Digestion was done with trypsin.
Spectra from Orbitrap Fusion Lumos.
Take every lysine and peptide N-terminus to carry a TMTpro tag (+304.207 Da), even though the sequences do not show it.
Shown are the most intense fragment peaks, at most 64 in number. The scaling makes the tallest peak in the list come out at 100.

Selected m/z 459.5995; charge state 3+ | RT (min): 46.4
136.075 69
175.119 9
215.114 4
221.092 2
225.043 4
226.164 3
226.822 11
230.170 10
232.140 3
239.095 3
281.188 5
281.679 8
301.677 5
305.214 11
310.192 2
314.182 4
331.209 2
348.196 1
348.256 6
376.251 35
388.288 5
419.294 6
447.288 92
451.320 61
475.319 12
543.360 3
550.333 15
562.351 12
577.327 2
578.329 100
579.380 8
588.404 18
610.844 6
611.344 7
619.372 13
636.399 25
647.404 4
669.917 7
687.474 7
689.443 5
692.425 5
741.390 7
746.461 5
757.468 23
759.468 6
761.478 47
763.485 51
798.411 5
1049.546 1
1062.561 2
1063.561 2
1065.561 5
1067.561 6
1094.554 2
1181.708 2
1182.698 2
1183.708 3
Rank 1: AAMYGQK
How sure: confident
Precursor mass error: -0.9 ppm
Backbone bonds with an ion: 6 of 6
Residues whose order the peaks leave open: none
Fragment annotation: 136.075 is Imm-Y, 221.092 is int YG, 226.164 is y1++, 281.679 is y2-NH3++, 305.214 is intact tag, 310.192 is y3-NH3++, 348.256 is a1, 376.251 is b1, 419.294 is a2, 447.288 is b2, 451.320 is y1, 550.333 is a3, 562.351 is y2-NH3, 578.329 is b3, 579.380 is y2, 619.372 is y3-NH3, 636.399 is y3, 741.390 is b4, 798.411 is b5